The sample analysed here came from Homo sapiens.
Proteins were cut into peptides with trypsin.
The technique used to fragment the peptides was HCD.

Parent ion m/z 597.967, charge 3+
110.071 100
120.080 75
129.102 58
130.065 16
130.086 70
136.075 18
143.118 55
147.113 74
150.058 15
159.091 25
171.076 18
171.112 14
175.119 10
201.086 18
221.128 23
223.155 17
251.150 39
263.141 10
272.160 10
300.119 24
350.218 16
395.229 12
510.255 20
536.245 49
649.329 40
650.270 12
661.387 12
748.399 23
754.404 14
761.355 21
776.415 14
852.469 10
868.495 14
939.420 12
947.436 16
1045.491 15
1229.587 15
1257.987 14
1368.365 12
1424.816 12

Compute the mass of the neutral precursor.
That works out to 1790.879 Da: (m/z − 1.00728) × 3.

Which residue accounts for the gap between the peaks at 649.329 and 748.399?
The step is 99.070; valine (V) has residue mass 99.068 and matches it.

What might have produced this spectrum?
  [Acetyl]-GAEVHLVPWNHDFTK: 99%

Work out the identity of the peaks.
110.07,H immonium
120.08,F immonium
129.10,y1-H2O
130.09,y1-NH3
147.11,y1
159.09,W immonium
171.08,b2
201.09,int(AE)
223.16,int(HL-CO)
251.15,int(HL)
300.12,b3
350.22,int(VHL)
395.23,y3
510.26,y4
536.25,b5
649.33,b6
650.27,int(PWNHD)
748.40,b7
761.36,y6
947.44,y7

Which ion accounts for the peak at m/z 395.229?
Ion y3 is the peak at m/z 395.229: the last 3 residues (FTK), charge 1+.